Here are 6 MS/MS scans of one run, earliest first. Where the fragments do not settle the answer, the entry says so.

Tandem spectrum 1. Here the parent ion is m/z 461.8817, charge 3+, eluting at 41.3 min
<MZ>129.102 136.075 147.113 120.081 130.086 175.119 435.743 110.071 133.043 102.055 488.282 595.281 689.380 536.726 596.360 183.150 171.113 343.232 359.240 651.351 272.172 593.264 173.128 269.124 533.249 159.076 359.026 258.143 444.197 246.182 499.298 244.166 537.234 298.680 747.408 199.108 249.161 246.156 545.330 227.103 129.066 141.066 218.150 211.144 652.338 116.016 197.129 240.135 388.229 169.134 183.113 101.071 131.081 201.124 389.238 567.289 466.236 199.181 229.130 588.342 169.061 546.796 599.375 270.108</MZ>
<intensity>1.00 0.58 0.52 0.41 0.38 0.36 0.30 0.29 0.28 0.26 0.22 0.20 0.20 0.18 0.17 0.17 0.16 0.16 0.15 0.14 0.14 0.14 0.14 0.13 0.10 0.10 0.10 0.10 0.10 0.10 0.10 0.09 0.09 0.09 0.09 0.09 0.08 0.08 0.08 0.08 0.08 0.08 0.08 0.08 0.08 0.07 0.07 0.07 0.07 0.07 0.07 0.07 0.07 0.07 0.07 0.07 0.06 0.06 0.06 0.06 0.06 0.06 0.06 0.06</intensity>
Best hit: TPLGDTT[+27.9949]HTC[+57.0215]PR
Chance of being right: 0.20
Close rivals: TPLGDT[+27.9949]THTC[+57.0215]PR [0.15]
Fragment annotation, taking the likeliest candidate: y1 = 175.12; y2 = 272.17; y4 = 533.25; y9++ = 536.73; y10++ = 593.26; b2 = 199.11; b5-H2O = 466.24; a2 = 171.11; imm. H = 110.07; imm. C(cam) = 133.04

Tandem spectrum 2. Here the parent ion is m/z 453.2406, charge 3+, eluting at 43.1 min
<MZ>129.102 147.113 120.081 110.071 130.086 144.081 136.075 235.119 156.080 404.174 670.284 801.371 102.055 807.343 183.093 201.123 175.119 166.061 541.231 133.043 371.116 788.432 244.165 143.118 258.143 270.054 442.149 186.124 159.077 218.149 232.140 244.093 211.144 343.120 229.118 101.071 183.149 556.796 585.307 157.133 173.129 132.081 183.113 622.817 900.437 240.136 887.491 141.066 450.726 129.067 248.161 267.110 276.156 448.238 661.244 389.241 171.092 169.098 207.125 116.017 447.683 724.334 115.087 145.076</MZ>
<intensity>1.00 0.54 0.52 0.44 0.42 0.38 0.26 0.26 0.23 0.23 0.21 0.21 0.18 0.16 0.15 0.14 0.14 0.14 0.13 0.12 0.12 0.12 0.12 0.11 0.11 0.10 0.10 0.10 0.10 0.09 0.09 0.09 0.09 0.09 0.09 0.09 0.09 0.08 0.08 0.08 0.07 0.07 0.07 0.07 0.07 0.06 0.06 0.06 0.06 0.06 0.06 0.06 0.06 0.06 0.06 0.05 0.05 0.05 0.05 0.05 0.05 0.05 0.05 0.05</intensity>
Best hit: IDQNVEELK[+57.0215]GR
Chance of being right: 0.15
Close rivals: IDQNVEE[+57.0215]LKGR [0.10]; IDQNVE[+57.0215]ELKGR [0.10]
Fragment annotation, taking the likeliest candidate: y1 = 175.12; y2 = 232.14; y6 = 788.43; y7 = 887.49; y10++ = 622.82; b2 = 229.12; y9-NH3++ = 556.80; a2 = 201.12; imm. Q = 101.07; imm. E = 102.06

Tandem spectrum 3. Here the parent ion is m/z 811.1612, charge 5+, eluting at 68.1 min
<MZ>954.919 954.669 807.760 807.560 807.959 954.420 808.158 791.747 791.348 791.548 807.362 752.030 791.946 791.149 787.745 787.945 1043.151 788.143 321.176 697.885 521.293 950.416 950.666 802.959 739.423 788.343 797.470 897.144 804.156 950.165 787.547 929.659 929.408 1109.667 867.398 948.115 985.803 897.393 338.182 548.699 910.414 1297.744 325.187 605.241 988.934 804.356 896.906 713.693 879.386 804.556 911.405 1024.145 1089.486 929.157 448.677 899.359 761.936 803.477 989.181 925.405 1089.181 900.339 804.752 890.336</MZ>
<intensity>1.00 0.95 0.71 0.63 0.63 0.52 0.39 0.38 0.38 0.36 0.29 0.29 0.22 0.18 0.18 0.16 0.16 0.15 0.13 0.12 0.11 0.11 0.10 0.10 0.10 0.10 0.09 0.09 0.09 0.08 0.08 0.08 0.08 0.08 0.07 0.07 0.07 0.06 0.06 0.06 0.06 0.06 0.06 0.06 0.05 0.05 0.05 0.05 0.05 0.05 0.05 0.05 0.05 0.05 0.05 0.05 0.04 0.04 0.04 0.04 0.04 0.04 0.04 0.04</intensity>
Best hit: none found

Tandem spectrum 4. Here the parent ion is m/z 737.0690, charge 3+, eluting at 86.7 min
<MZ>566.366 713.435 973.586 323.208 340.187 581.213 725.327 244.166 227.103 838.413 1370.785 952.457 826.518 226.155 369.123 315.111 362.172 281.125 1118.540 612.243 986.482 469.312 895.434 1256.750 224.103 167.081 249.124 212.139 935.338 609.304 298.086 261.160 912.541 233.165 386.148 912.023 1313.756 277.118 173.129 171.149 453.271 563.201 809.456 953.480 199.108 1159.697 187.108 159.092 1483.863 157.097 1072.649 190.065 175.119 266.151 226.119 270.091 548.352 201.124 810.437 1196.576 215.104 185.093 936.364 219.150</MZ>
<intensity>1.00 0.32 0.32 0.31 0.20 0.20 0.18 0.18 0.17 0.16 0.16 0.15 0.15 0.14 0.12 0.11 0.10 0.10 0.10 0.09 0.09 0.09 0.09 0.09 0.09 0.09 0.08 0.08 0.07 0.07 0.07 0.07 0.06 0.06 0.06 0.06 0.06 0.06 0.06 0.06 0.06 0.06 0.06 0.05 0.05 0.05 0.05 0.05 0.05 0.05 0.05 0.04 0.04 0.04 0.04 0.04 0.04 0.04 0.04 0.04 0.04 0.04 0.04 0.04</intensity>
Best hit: SC[+57.0215]PPGNILGGPSVFIFPPKPK
Chance of being right: 0.98
Modifications: carbamidomethylation on C2
Elemental formula: C104H161N25O26S
Precursor error: +3.9 ppm
Matched intensity: 43%
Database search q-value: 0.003
Peptide ends: one end was not made by the enzyme
Fragment annotation: y2 = 244.17; y4 = 469.31; y5 = 566.37; y6 = 713.44; y7 = 826.52; y8 = 973.59; y9 = 1072.65; y10 = 1159.70; y11 = 1256.75; y12 = 1313.76; y13 = 1370.79; y14 = 1483.86; y2-H2O = 226.16; int PPK = 323.21

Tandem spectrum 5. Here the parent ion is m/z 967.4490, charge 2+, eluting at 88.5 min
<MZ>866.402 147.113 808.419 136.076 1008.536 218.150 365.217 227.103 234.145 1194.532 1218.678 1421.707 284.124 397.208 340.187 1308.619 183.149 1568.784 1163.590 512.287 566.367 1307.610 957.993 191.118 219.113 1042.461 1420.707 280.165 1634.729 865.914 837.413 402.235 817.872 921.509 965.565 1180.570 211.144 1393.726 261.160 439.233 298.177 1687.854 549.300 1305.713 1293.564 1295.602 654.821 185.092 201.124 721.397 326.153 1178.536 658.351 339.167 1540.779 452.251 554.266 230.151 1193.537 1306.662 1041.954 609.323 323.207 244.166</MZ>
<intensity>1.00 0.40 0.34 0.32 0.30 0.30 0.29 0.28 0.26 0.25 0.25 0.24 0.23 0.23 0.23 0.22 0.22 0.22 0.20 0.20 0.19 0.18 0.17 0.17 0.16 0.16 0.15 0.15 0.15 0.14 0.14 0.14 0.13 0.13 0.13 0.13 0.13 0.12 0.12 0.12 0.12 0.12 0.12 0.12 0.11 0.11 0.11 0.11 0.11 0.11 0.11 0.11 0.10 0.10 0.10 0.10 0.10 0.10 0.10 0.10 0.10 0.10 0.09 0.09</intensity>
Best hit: TTPPMLDSDGS[+27.9949]FFLYSK
Chance of being right: 0.20
Close rivals: TTPPMLDS[+27.9949]DGSFFLYSK [0.20]
Fragment annotation, taking the likeliest candidate: y1 = 147.11; y2 = 234.15; y10 = 1178.54; y11 = 1293.56; y14 = 1634.73; y14++ = 817.87; y15++ = 866.40; b4 = 397.21; b2-H2O = 185.09; int PPM = 326.15; int PPMLD = 554.27; imm. Y = 136.08

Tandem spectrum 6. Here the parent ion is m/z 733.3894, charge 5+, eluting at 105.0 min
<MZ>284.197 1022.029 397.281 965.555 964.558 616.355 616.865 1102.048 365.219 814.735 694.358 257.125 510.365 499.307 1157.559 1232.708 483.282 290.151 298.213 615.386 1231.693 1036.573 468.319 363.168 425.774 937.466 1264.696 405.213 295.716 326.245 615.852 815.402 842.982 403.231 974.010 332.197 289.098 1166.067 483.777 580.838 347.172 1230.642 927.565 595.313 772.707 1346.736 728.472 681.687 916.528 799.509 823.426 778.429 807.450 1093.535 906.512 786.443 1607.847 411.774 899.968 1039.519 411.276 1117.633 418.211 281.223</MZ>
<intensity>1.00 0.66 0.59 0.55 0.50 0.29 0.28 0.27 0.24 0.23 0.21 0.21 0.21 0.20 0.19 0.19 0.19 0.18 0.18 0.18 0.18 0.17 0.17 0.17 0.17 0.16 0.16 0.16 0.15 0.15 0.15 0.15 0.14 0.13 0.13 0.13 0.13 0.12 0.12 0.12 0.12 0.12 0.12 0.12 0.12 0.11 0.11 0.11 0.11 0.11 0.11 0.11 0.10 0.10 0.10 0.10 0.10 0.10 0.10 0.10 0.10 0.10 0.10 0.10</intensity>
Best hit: ALVLIAFAQYLQQC[+57.0215]PFEDHVK[+42.0470]LVNEVTEFAK
Chance of being right: 0.35
Fragment annotation: y3 = 365.22; y5 = 595.31; y7 = 823.43; y8 = 937.47; y16++ = 974.01; b3 = 284.20; b4 = 397.28; b5 = 510.37; b7 = 728.47; b8 = 799.51; b9 = 927.57; int AFA = 290.15; int LIA = 298.21; int LVL = 326.25; int IAF = 332.20; int FAQ = 347.17; int AQY = 363.17; int QYL = 405.21; int AFAQ = 418.21

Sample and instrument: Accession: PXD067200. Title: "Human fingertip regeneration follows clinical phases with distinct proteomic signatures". Organism: Homo sapiens. Human fingertip amputations were treated with a silicone finger cap with a reservoir from which wound fluid was collected at regular intervals during regeneration. Wound fluid proteomes were profiled by gel-based LC-MS/MS to characterize four clinically defined regeneration phases (coagulation, hypergranulation, proliferation, epithelialization). Each wound fluid sample was separated on a gel and cut into several regions that were measured separately. Conditions of this sample: material: wound fluid; clinical group: fingertip amputation wound; treatment: silicone finger cap. Digestion protease: trypsin. Source instrument: Q Exactive HF.